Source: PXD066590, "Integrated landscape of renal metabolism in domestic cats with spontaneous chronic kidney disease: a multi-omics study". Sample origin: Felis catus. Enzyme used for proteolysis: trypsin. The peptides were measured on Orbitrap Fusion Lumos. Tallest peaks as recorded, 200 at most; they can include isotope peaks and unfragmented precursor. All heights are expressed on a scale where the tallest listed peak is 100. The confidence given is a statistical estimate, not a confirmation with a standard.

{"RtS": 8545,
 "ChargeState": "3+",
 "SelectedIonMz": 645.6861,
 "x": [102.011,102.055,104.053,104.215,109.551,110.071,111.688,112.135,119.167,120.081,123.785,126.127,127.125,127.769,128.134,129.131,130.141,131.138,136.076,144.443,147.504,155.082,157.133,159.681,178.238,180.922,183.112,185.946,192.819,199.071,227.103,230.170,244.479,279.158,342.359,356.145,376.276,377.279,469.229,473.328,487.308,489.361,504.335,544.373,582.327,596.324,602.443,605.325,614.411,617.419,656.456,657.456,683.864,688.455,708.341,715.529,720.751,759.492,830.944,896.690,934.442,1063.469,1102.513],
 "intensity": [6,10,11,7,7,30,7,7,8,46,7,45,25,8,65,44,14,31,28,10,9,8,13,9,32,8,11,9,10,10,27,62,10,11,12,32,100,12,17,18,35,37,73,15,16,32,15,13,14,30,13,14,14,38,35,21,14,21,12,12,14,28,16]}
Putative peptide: TGLC(cam)YLPEELAALQK(tmt)
Confidence: confident
Alternative assignments: none found
Molecular formula: C84[13C]4H144N19[15N]O26S; Calculated mass: 1934.0386 Da; Matched intensity: 55%; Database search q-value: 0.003; Neutral mass: 1934.036 Da; Order not fixed by the main ion series: T1-L6, P7-E8
Explained peaks: 102.055 immonium E, 126.127 reporter ion, 127.125 reporter ion, 128.134 reporter ion, 129.131 reporter ion, 130.141 reporter ion, 131.138 reporter ion, 136.076 immonium Y, 230.170 cleaved tag, 356.145 int(PEE), 376.276 y1, 377.279 y1 iso1, 469.229 int(LPEE), 487.308 y2-NH3, 504.335 y2, 617.419 y3, 688.455 y4, 708.341 b6, 759.492 y5, 934.442 b8, 1063.469 b9